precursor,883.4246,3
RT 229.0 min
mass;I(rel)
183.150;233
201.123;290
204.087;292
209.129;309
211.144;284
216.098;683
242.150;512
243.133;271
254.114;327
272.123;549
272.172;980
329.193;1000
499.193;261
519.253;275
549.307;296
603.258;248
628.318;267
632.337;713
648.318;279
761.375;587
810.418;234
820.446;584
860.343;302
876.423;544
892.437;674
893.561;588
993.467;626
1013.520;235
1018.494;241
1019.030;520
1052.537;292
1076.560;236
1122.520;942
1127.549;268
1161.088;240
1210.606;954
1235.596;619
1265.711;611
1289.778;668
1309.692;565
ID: Q[+0.9840]ISTEEISPLENAIETMELTNER - about even, 60%; or QISTEEISPLEN[+0.9840]AIETMELTNER - less likely, 25%
Protein match: Dedicator of cytokinesis protein 5 (DOCK5, Q9H7D0)
Location: 1506-1528
Labelled peaks (best match): 519.253 = y4, 632.337 = y5 +L, 761.375 = y6 +E, 993.467 = y8 +TM, 1122.520 = y9 +E, 1235.596 = y10 +I, 243.133 = b2 +Q[+0.9840]I

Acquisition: Sample from Homo sapiens. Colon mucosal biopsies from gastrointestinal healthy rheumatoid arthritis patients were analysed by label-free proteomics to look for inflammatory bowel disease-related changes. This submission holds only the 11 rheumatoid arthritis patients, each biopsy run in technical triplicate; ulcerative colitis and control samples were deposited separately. Experimental condition: material: colon mucosa biopsy; clinical group: rheumatoid arthritis, gastrointestinal healthy; method: label-free LC-MS/MS, Q Exactive Plus, positive DDA. The sample was digested using trypsin. Ion dissociation was performed by HCD.